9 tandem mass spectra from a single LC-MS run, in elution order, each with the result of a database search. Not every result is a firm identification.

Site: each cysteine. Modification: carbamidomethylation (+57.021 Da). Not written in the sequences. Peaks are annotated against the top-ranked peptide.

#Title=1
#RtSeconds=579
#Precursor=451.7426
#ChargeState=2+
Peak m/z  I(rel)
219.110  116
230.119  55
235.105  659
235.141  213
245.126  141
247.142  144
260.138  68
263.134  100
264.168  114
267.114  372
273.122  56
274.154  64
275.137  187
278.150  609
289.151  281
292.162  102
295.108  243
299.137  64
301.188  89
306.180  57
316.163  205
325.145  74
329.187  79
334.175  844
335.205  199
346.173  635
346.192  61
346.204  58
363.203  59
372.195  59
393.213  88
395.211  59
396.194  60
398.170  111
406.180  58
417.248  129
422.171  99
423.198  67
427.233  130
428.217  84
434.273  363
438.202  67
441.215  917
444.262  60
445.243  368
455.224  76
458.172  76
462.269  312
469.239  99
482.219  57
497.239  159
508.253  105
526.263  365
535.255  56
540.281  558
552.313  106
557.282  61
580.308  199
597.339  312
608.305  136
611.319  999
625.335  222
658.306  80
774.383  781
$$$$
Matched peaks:
ion	m/z
y2 +MK	278.150
y3 +Y	441.215
y4 +V	540.281
y5 +A	611.319
y6 +Y	774.383
b2 +KY	292.162
b3 +A	363.203
b4 +V	462.269
b5 +Y	625.335
b2-H2O	274.154
b2-NH3	275.137
b3-NH3	346.173
b4-H2O	444.262
b4-NH3	445.243
b5-NH3	608.305
a2	264.168
a3	335.205
a4	434.273
a5	597.339
internal-YA	235.105
internal-YM-CO	267.114
internal-YM	295.108
internal-YAV	334.175
internal-YAVY	497.239
Best match: KYAVYMK
Confidence: high
Other possibilities: -

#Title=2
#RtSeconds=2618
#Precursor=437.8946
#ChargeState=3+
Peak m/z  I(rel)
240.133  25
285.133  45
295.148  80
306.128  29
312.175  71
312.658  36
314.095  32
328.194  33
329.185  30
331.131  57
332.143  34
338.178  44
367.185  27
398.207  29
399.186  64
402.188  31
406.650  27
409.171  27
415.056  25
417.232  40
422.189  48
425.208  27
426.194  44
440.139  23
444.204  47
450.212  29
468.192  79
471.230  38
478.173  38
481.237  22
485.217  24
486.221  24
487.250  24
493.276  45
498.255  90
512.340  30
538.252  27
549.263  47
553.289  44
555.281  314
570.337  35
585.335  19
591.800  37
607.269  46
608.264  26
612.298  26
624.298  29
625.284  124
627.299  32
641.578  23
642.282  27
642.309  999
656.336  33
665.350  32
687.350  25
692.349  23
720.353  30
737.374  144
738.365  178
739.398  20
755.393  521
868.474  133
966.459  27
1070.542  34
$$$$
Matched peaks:
ion	m/z
y2 +HR	312.175
y3 +W	498.255
y4 +G	555.281
y5 +S	642.309
y6 +I	755.393
y7 +I	868.474
y9 +SD	1070.542
b3 +LQS	329.185
b4 +D	444.204
y2-NH3	295.148
y3-NH3	481.237
y4-NH3	538.252
y5-H2O	624.298
y5-NH3	625.284
y5-H2O^2	312.658
y6-H2O	737.374
y6-NH3	738.365
b4-H2O	426.194
b7-H2O	739.398
Best match: LQSDIISGWHR
Confidence: fairly high
Other possibilities: -

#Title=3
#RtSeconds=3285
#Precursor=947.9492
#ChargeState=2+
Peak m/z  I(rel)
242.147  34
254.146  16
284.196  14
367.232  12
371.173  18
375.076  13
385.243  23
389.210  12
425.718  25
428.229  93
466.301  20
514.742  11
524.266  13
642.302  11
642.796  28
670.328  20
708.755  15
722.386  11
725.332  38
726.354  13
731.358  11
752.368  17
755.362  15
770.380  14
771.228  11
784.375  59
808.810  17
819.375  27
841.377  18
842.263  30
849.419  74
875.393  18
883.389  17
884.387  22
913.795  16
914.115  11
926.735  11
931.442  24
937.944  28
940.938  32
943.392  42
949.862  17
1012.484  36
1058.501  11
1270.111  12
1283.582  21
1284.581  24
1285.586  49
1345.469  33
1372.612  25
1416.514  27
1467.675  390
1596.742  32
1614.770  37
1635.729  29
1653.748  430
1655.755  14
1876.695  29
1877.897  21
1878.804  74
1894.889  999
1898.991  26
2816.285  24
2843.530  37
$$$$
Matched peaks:
ion	m/z
y7	784.375
y11	1283.582
y11^2	642.302
y13 +PS	1467.675
y14 +W	1653.748
b2 +IQ	242.147
b3 +W	428.229
y13-H2O^2	725.332
y14-H2O	1635.729
precursor	1894.889
internal-WPS	371.173
internal-PSPEL	524.266
y11 M+1	1284.581
Best match: IQWPSPELCPSCHGVK
Confidence: fairly high
Other possibilities: -

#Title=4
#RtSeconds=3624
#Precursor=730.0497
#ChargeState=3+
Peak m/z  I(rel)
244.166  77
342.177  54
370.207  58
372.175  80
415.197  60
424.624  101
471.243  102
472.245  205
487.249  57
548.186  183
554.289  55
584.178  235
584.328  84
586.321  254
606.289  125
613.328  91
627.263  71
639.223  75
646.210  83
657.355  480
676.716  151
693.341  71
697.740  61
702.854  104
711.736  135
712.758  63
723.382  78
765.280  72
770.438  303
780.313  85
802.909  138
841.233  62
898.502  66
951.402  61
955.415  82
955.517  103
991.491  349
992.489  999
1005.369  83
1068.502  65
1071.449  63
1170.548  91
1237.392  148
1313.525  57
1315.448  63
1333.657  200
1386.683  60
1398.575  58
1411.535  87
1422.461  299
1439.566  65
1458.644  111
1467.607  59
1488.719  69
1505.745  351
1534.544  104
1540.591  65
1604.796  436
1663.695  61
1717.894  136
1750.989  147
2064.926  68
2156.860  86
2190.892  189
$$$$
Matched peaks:
ion	m/z
y6	723.382
y9 +PGD	992.489
y13	1333.657
y14^2 +A	702.854
y15 +T	1505.745
y16 +V	1604.796
y16^2	802.909
y17 +I	1717.894
b4	471.243
b5 +I	584.328
y14-H2O	1386.683
y15-NH3	1488.719
internal-GNAV	342.177
internal-LEE	372.175
Best match: VLEEIVTAGNAVPGDHLPSNR
Confidence: fairly high
Other possibilities: -

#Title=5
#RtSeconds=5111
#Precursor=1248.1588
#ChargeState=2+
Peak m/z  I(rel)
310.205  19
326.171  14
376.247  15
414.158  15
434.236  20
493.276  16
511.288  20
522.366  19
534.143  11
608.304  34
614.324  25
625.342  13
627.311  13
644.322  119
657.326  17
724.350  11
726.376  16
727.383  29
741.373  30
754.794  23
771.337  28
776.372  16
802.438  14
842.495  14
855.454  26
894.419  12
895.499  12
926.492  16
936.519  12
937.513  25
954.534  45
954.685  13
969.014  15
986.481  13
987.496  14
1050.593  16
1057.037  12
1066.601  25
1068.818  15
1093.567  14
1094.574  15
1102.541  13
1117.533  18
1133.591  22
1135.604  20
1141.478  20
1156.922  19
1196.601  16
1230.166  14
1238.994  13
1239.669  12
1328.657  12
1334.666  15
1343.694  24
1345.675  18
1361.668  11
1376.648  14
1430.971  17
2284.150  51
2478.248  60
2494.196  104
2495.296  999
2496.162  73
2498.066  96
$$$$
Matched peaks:
ion	m/z
y5	625.342
y6 +T	726.376
y8 +PY	986.481
y11 +DLN	1328.657
y16^2	926.492
b6	644.322
b7 +P	741.373
b10 +LVI	1066.601
y5-NH3	608.304
y10-NH3	1196.601
b5-H2O	511.288
b6-NH3	627.311
b7-NH3	724.350
b9-NH3	936.519
precursor	2495.296
Best match: VIQSTDPLVITDLNPYTTYSVR
Confidence: fairly high
Other possibilities: -

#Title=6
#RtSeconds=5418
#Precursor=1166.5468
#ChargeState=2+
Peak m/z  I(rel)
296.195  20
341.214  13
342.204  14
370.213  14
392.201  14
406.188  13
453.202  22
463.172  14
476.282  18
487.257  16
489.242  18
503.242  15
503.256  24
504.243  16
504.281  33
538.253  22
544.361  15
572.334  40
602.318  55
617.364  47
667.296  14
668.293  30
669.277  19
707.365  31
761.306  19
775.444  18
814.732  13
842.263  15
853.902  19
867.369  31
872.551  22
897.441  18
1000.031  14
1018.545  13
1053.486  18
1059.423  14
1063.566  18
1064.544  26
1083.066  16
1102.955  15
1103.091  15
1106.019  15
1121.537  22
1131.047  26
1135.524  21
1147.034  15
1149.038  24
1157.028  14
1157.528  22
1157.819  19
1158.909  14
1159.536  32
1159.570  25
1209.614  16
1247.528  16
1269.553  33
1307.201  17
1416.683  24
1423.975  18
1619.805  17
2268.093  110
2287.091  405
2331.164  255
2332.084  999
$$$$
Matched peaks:
ion	m/z
y4	538.253
y5 +E	667.296
y7 +AE	867.369
y11	1269.553
b3 +LNI	341.214
b4 +Y	504.281
b5 +I	617.364
b9	1063.566
b4-NH3	487.257
precursor-H2O^2	1157.528
precursor	2332.084
Best match: LNIYIAM[+15.9949]DISDSIAEEEFDK
Confidence: fairly high
Other possibilities: -

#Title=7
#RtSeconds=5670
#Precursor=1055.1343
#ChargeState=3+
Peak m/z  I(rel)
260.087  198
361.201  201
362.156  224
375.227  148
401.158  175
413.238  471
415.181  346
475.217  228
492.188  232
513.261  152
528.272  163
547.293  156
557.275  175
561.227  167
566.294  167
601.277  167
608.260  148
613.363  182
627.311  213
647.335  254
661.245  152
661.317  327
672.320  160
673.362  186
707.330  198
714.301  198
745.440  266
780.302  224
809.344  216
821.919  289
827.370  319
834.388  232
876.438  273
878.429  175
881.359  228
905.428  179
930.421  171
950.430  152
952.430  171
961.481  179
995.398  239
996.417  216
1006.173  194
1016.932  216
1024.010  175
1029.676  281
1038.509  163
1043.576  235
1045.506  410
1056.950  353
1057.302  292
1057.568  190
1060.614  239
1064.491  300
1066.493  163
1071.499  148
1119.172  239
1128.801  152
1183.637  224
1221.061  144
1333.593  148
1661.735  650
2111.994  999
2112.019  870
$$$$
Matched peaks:
ion	m/z
y2 +WR	361.201
y4 +SC	608.260
y6 +DG	780.302
y7 +T	881.359
y8 +N	995.398
y16^2	930.421
b5	492.188
Best match: MGTAMLTPTVEGDLDMAYASLNTDGSCWR
Confidence: fairly high
Other possibilities: -

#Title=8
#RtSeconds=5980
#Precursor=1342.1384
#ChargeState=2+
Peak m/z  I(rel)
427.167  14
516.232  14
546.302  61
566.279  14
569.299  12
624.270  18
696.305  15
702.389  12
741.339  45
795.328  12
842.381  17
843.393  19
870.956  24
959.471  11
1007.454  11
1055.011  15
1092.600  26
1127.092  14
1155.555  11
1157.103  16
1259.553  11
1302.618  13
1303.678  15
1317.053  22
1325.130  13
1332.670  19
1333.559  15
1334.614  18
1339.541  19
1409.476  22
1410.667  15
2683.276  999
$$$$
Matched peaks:
ion	m/z
y5	546.302
y7 +GV	702.389
b8	741.339
b9 +T	842.381
b7-H2O	624.270
precursor	2683.276
Best match: GDDGSPLVTYYGTTYFLMGVVGWGK
Confidence: low
Other possibilities: -

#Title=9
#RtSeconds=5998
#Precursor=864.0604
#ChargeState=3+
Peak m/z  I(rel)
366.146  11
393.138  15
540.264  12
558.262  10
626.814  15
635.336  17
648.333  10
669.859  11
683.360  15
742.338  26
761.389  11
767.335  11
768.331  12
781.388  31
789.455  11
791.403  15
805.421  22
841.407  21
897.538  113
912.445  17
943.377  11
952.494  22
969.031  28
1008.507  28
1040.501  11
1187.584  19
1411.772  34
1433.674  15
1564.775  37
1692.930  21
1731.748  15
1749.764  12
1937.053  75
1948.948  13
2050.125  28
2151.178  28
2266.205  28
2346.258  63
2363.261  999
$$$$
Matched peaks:
ion	m/z
y6	742.338
y7 +V	841.407
y8 +A	912.445
y9 +Q	1040.501
y10 +F	1187.584
y12 +M[+15.9949]V	1433.674
b4	393.138
b9	943.377
b16	1749.764
b16-H2O	1731.748
Best match: GGDYSYTQATIM[+15.9949]VFQAVAEYMTK
Confidence: fairly high
Other possibilities: -

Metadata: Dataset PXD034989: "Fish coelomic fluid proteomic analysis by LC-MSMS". The study characterises the proteome of rainbow trout coelomic fluid and looks for proteins that explain why salmonid eggs stay viable after ovulation. Coelomic fluid from three salmonid species was compared with ovarian fluid from non-salmonid fishes. Rainbow trout coelomic fluid was also fractionated by gel filtration and anion exchange, and the fractions that preserved egg viability were analysed. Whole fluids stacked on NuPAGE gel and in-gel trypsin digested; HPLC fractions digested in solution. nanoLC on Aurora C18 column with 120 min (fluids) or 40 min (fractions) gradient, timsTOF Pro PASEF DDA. Cleaved with trypsin. Instrument = timsTOF Pro.